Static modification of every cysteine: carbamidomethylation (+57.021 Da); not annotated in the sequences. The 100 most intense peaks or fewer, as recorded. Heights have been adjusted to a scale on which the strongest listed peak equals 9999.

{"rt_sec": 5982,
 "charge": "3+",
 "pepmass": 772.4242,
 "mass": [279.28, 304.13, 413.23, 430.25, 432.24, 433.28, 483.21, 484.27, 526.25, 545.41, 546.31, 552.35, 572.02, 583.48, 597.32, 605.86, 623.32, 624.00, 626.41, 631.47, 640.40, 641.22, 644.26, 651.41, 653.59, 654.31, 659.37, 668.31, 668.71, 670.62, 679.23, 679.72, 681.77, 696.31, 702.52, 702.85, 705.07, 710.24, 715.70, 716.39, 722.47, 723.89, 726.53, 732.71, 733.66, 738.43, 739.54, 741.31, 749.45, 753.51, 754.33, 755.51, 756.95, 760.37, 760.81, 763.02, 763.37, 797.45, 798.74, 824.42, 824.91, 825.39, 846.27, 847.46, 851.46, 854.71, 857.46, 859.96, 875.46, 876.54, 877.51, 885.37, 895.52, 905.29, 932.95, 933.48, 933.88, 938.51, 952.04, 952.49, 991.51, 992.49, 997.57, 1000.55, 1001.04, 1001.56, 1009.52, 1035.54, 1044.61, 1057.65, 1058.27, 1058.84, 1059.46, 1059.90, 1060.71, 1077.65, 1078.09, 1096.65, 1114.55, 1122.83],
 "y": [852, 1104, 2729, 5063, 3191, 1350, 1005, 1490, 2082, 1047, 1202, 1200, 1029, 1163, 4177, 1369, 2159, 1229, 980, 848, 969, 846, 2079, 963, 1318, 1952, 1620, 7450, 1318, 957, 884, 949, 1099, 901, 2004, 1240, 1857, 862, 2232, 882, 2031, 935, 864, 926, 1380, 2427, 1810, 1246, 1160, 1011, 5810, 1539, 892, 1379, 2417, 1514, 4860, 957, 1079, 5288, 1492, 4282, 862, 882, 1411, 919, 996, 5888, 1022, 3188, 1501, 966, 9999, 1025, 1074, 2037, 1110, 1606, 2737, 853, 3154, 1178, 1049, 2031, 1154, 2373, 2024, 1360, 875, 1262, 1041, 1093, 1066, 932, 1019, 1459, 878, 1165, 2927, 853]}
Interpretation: ALEVLAAVPSNQLALGHDEVLR (99%)
PTMs: none
Formula: C102H171N29O32
Precursor error: -5.9 ppm
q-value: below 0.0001
Source protein: Vacuolar protein 8 (AB1Y20_008379, A0AB34ISZ0)
Observed mass: 2314.251 Da
Residues whose order the peaks leave open: L2-E3, V8-P9, S10-L13, G16-R22
Fragment matches:
  825.39 y7
  938.51 y8 +L
  1009.52 y9 +A
  726.53 y13 2+
  824.42 y15 2+ +VP
  859.96 y16 2+ +A
  895.52 y17 2+ +A
  952.04 y18 2+ +L
  1001.56 y19 2+ +V
  1122.83 y21 2+ +LE
  413.23 b4
  526.25 b5 +L
  991.51 y9-H2O
  749.45 b8-H2O
  933.48 b10-H2O
  597.32 b6 or b12 2+
  668.31 b7 or y19 3+

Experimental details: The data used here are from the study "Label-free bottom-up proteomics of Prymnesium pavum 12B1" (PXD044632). Material from Prymnesium parvum was analysed. Conditions of this sample: strain: 12B1; material: lyophilized cell pellet; extract: tryptic peptides (urea/SDS lysate). Digestion enzyme: trypsin. Instrument: Orbitrap Fusion; fragmentation: CID. MS2 resolution: low (0.5 m/z tolerance).